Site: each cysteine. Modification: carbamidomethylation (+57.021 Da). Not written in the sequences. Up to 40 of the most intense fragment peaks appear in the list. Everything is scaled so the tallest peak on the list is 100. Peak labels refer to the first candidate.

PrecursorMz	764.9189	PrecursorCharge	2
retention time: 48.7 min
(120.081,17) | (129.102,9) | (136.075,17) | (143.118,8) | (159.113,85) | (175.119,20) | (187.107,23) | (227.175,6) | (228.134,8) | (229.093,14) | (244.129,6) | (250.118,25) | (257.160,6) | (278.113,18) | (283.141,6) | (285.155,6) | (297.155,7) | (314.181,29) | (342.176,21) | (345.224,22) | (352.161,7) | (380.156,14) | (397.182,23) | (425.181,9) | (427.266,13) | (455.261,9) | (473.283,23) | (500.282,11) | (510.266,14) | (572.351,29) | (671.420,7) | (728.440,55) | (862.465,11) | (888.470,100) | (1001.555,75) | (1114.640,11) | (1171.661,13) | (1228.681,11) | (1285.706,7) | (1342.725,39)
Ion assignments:
888.470,y8
159.113,a2
1001.555,y9
728.440,y7
1342.725,y14
572.351,y5
187.107,b2
473.283,y4
397.182,b6-H2O
345.224,y3
175.119,y1
229.093,int. GGGG
510.266,b7-H2O
1171.661,y11
1114.640,y10
1228.681,y12
228.134,int. VQ
671.420,y6
1285.706,y13
227.175,int. LL
285.155,int. VQG
283.141,b4-H2O
244.129,b3
Candidates, best first:
1) SVGGGGLLCGVVQGLR, probability 0.99
PTMs: only the fixed ones | Precursor error: +2.7 ppm | Explained intensity: 72% | Backbone bonds with an ion: 13 of 15 | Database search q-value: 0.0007 | Order not shown by the fragments: S1-V2, G14-L15

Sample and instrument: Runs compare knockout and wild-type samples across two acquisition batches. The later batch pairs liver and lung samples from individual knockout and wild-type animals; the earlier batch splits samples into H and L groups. The sample: material: liver. The peptides result from digestion with trypsin. Ion dissociation was performed by HCD.